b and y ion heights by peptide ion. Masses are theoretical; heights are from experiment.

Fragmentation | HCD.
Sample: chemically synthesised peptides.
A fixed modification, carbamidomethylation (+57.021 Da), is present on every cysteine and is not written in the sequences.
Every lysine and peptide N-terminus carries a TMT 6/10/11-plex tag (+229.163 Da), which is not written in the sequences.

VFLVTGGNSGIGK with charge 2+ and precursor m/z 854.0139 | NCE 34
  329.2386 <0.950> = b1
  376.2757 <0.240> = y1
  433.2972 <0.590> = y2
  476.3070 <0.740> = b2
  546.3813 <0.100> = y3
  559.8220 <0.010> = y10²⁺
  589.3911 <1.000> = b3
  603.4027 <0.230> = y4
  688.4595 <0.890> = b4
  689.8983 <0.030> = y12²⁺
  690.4348 <0.230> = y5
  789.5072 <0.390> = b5
  804.4777 <0.110> = y6
  846.5287 <0.150> = b6
  861.4991 <0.230> = y7
  903.5501 <0.090> = b7
  918.5206 <0.550> = y8
  1017.5930 <0.070> = b8
  1019.5683 <0.880> = y9
  1104.6251 <0.060> = b9
  1118.6367 <0.420> = y10
  1161.6465 <0.080> = b10
  1231.7208 <0.210> = y11
  1274.7306 <0.120> = b11
  1331.7521 <0.040> = b12
  1378.7892 <0.370> = y12

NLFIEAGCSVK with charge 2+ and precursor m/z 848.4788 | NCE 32
  344.2131 <0.710> = b1
  376.2757 <0.750> = y1
  457.2972 <0.760> = b2
  475.3441 <0.170> = y2
  562.3762 <0.220> = y3
  604.3656 <1.000> = b3
  717.4497 <0.570> = b4
  722.4068 <0.190> = y4
  779.4283 <0.600> = y5
  846.4922 <0.700> = b5
  850.4654 <0.690> = y6
  917.5294 <0.340> = b6
  974.5508 <0.130> = b7
  979.5080 <0.730> = y7
  1092.5920 <0.540> = y8
  1134.5815 <0.120> = b8
  1221.6135 <0.160> = b9
  1239.6605 <0.520> = y9
  1320.6819 <0.120> = b10
  1352.7445 <0.200> = y10

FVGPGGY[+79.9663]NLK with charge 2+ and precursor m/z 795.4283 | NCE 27
  376.2757 <1.000> = y1
  377.2386 <0.660> = b1
  476.3070 <1.000> = b2
  489.3598 <0.160> = y2
  529.2677 <0.090> = y7²⁺
  533.3285 <0.540> = b3
  607.3126 <0.160> = y9²⁺
  903.4539 <0.080> = y5
  960.4753 <0.140> = y6
  1057.5281 <0.400> = y7
  1114.5496 <0.680> = y8
  1213.6179 <0.260> = y9
  1214.5808 <0.340> = b9